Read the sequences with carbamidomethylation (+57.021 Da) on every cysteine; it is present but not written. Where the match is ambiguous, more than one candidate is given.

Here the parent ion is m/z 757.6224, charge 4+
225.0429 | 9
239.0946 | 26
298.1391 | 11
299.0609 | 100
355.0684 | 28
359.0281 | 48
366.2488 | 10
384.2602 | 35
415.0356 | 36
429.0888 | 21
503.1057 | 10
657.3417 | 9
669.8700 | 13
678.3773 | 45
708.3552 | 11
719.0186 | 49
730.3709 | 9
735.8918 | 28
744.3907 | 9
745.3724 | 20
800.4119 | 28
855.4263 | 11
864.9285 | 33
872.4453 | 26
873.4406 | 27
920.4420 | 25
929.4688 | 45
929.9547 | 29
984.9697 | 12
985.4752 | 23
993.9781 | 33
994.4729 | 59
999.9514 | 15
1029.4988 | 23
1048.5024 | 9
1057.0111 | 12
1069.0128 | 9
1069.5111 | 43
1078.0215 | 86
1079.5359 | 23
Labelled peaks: 1078.0215 (y18(2+)), 994.4729 (y16(2+)+i), 719.0186 (y18(3+)), 678.3773 (y11(2+)), 1069.5111 (y18-NH3(2+)), 384.2602 (b4), 993.9781 (y16(2+)), 864.9285 (y14(2+)), 800.4119 (y13(2+)), 735.8918 (y12(2+)), 872.4453 (b9), 920.4420 (y15-H2O(2+)), 985.4752 (y16-H2O(2+)+i), 1029.4988 (y17(2+)), 669.8700 (y11-NH3(2+)), 984.9697 (y16-H2O(2+)), 855.4263 (b9-NH3), 298.1391 (PAE internal), 366.2488 (b4-H2O), 1069.0128 (y18-H2O(2+)), 744.3907 (b8)
Best match: AAKLSEGSQPAEEEEDQETPSRNLRVR at M+1
Est. probability: 0.85
Other candidates: none of these (prob. 0.15)
PTMs: none | Bonds covered: 9 of 26 | Stretches of unproven order: A1-L4, S5-S8, Q17-R27

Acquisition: The sample was taken from Homo sapiens. Sample details: clinical group: rheumatoid arthritis; material: CD14+ monocytes; method: LC-MS/MS Q Exactive. Cleaved with trypsin. The fragmentation method was HCD.